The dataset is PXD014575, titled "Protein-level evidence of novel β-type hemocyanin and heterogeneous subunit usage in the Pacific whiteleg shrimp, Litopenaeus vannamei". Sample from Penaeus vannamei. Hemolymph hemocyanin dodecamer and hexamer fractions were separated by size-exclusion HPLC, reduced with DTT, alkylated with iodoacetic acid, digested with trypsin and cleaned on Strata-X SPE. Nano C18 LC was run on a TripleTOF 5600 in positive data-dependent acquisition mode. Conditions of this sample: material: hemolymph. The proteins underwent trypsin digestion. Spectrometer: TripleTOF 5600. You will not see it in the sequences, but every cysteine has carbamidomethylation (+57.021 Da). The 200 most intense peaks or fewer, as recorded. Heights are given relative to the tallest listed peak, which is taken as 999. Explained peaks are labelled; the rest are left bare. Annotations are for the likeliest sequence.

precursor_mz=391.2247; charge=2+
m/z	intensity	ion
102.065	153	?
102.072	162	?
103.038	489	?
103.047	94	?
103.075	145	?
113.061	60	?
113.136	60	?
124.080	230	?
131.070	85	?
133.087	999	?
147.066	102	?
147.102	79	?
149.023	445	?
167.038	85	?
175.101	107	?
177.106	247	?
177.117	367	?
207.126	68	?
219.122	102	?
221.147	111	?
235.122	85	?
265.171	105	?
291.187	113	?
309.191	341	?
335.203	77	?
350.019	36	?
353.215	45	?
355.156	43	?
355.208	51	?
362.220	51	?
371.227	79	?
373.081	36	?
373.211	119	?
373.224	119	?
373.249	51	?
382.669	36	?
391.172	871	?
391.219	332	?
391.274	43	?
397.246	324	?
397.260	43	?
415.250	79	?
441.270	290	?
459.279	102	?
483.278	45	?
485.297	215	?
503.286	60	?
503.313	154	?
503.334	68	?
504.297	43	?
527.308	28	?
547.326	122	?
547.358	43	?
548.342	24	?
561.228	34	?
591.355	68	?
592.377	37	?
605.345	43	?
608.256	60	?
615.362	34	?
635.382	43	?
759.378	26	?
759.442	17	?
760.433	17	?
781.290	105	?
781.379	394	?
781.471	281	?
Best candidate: none found
Neutral mass: 780.435 Da